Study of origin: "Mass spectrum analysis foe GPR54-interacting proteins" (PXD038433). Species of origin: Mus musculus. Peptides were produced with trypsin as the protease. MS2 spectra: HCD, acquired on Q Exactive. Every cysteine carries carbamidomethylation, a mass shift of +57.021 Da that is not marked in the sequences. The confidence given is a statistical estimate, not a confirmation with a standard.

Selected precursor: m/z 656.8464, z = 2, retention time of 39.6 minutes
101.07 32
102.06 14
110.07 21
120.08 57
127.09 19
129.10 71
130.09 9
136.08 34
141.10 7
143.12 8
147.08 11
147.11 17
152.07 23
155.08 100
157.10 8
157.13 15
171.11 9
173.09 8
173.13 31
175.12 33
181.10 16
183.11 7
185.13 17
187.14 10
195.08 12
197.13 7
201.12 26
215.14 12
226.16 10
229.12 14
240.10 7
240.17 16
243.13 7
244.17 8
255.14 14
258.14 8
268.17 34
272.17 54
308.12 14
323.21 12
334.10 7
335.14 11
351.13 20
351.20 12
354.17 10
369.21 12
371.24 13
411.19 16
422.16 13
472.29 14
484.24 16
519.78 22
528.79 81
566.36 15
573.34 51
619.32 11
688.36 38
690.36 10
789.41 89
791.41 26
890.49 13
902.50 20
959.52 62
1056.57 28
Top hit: (fo)-DIPGLTDTTVPR (high, 90%)
Mods: formylation on the N-terminus
Molecular formula: C56H93N15O21
Monoisotopic mass: 1311.6670 Da
Mass error: +8.5 ppm
Protein match: Small ribosomal subunit protein eS6 (Rps6, P62754)
Residues: 120-131
Taxon: Mus musculus
Matched peaks: 175.12: y1, 229.12: a2, 255.14: y2-NH3, 268.17: int(IPG), 272.17: y2, 354.17: b3, 369.21: int(PGLT), 371.24: y3, 411.19: b4, 472.29: y4, 484.24: int(PGLTD), 519.78: y10-H2O^2, 528.79: y10^2, 573.34: y5, 688.36: y6, 789.41: y7, 902.50: y8, 959.52: y9, 1056.57: y10